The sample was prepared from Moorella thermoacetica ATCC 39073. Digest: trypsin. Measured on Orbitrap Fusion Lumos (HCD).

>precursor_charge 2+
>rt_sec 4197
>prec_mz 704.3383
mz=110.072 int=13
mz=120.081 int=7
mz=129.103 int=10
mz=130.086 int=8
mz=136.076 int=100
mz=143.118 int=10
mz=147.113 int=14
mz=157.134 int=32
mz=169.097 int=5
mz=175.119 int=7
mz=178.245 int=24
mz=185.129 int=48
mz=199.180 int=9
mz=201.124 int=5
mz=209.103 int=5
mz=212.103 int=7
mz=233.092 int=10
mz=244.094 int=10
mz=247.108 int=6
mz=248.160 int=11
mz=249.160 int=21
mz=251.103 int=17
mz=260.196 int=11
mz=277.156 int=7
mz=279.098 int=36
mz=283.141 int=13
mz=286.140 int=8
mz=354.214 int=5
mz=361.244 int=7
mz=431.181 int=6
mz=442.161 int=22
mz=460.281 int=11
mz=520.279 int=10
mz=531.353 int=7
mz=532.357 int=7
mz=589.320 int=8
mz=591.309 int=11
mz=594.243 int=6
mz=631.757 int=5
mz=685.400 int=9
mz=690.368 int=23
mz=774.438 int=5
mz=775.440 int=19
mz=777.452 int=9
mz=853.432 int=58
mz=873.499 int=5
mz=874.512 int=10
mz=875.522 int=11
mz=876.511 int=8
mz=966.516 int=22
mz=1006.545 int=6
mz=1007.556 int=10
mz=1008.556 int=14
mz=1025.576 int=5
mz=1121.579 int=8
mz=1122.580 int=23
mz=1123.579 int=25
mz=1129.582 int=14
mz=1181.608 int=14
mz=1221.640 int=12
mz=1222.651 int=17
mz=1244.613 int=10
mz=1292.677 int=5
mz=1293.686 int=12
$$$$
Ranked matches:
* YDYLYTEAELK 99%
PTMs: none; Elemental formula: C66H94N12O22; Calculated monoisotopic mass: 1406.6606 Da; Precursor mass error: +1.1 ppm; Bonds covered: 9 of 10; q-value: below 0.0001
What each peak is:
129.103 → y1-H2O
130.086 → y1-NH3
136.076 → immonium Y
147.113 → y1
251.103 → a2
260.196 → y2
279.098 → b2
431.181 → internal TEAE
442.161 → b3
460.281 → y4
589.320 → y5
690.368 → y6
853.432 → y7
966.516 → y8
1129.582 → y9
1244.613 → y10